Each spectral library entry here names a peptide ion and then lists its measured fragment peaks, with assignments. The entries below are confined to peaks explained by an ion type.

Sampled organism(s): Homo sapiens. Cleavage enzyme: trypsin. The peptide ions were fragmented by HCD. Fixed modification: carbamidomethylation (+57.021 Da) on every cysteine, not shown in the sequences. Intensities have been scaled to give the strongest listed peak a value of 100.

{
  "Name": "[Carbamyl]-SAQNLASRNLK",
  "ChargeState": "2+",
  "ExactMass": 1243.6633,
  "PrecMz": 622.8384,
  "ms2": [[86.097,39,"imm. L/I"],[101.071,30,"imm. Q"],[129.102,57,"y(1)-H2O"],[130.086,35,"y(1)-NH3"],[147.113,63,"y(1)"],[159.077,24,"int. AS"],[184.072,36,"b(2)-H2O"],[200.103,23,"int. AQ"],[202.082,15,"b(2)"],[243.109,23,"int. QN"],[330.141,15,"b(3)"],[444.183,26,"b(4)"],[513.300,17,"y(9)-H2O^2+"],[513.789,29,"y(9)-NH3^2+"],[522.301,18,"y(9)^2+"],[557.267,21,"b(5)"],[557.819,24,"y(10)^2+"],[614.326,44,"prec-NH3^2+"],[617.376,38,"y(5)"],[671.382,19,"y(6)-NH3"],[688.411,100,"y(6)"],[801.493,52,"y(7)"],[898.511,31,"y(8)-NH3"],[915.536,92,"y(8)"],[985.488,24,"b(9)"],[1043.593,16,"y(9)"]]
}
Reliability: 0.99

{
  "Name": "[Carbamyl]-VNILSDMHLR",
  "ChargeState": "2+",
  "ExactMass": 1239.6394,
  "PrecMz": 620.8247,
  "ms2": [[200.139,13,"int. NI-CO"],[228.134,6,"int. NI"],[240.097,3,"b(2)-NH3"],[257.124,63,"b(2)"],[288.201,3,"y(2)"],[342.213,16,"a(3)"],[353.181,3,"b(3)-NH3"],[370.208,23,"b(3)"],[425.260,5,"y(3)"],[436.226,5,"y(7)^2+"],[483.291,3,"b(4)"],[492.765,4,"y(8)^2+"],[549.790,4,"y(9)^2+"],[556.303,20,"y(4)"],[612.313,3,"prec-NH3^2+"],[671.328,12,"y(5)"],[758.359,76,"y(6)"],[853.433,4,"y(7)-H2O"],[854.421,3,"y(7)-NH3"],[871.443,100,"y(7)"],[984.528,18,"y(8)"],[1098.570,13,"y(9)"]]
}
Reliability: 0.99

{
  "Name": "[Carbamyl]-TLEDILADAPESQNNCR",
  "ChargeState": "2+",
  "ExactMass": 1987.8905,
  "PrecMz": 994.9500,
  "ms2": [[145.060,4,"b(1)"],[175.119,4,"y(1)"],[240.134,39,"b(2)-H2O"],[258.145,9,"b(2)"],[335.151,4,"y(2)"],[358.161,71,"int. LED"],[387.188,25,"b(3)"],[449.193,4,"y(3)"],[502.215,100,"b(4)"],[587.306,7,"a(5)"],[615.300,42,"b(5)"],[728.382,6,"b(6)"],[778.325,22,"y(6)"],[987.393,5,"y(8)-NH3"],[1004.420,98,"y(8)"],[1058.428,5,"y(9)-NH3"],[1075.456,61,"y(9)"],[1190.483,41,"y(10)"],[1261.519,35,"y(11)"],[1374.596,23,"y(12)"]]
}
Reliability: 0.99

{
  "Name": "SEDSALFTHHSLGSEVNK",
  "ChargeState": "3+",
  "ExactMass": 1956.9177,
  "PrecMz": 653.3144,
  "ms2": [[147.113,16,"y(1)"],[189.087,100,"a(2)"],[217.082,75,"b(2)"],[256.091,17,"int. DSA-H2O"],[261.156,36,"y(2)"],[274.102,16,"int. DSA"],[332.109,31,"b(3)"],[360.225,13,"y(3)"],[554.282,13,"y(10)^2+"],[604.805,17,"y(11)^2+"],[633.324,30,"y(6)"],[678.340,46,"y(12)^2+"],[726.372,11,"y(13)-NH3^2+"],[734.882,33,"y(13)^2+"],[746.402,16,"y(7)"],[770.402,22,"y(14)^2+"],[813.917,27,"y(15)^2+"],[814.418,37,"y(15)^2+ M+1"],[833.439,43,"y(8)"],[862.424,12,"y(16)-H2O^2+"],[862.926,16,"y(16)-NH3^2+"],[871.430,67,"y(16)^2+"],[871.930,78,"y(16)^2+ M+1"],[970.496,53,"y(9)"],[1107.559,18,"y(10)"],[1208.600,24,"y(11)"]]
}
Reliability: 0.99